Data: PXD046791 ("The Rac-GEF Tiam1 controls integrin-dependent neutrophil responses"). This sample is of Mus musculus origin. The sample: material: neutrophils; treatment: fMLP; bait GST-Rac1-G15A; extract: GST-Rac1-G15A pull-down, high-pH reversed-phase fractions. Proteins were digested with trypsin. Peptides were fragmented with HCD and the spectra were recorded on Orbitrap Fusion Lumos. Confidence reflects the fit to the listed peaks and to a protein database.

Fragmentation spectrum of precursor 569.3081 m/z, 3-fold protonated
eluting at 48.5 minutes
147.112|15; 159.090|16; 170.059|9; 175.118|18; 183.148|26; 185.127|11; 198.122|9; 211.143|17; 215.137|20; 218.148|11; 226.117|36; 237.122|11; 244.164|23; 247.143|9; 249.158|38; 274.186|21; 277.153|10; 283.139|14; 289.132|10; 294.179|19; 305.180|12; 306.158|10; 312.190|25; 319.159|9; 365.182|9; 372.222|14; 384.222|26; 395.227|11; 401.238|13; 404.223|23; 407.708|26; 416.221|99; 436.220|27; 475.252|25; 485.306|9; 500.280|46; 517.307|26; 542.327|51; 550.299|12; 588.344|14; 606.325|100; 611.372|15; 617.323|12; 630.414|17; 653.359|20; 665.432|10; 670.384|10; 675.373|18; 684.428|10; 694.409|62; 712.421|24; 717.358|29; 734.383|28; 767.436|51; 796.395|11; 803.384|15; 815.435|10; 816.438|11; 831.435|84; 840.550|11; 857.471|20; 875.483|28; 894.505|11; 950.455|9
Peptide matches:
1. K[Carboxymethyl]LTPITYPQGLAM[Oxidation]AK: 70%
Precursor neutral mass: 1704.902 Da
Peaks accounted for:
y1: 147.112
int PI-CO: 183.148
int LA: 185.127
int PQ-CO: 198.122
int PI: 211.143
int LT: 215.137
y2: 218.148
int PQ: 226.117
int PQG: 283.139
int LTP-H2O: 294.179
int LTP: 312.190
y3: 365.182
y4-CH4SO: 372.222
y8-CH4SO^2: 384.222
b3: 401.238
y8-NH3^2: 407.708
y8^2: 416.221
y4: 436.220
int PITY: 475.252
y5-CH4SO: 485.306
y6-CH4SO: 542.327
y6: 606.325
b5: 611.372
y7-CH4SO: 670.384
a6: 684.428
b6-H2O: 694.409
b6: 712.421
y7-NH3: 717.358
y7: 734.383
y8-CH4SO: 767.436
y8: 831.435
b7-H2O: 857.471
b7: 875.483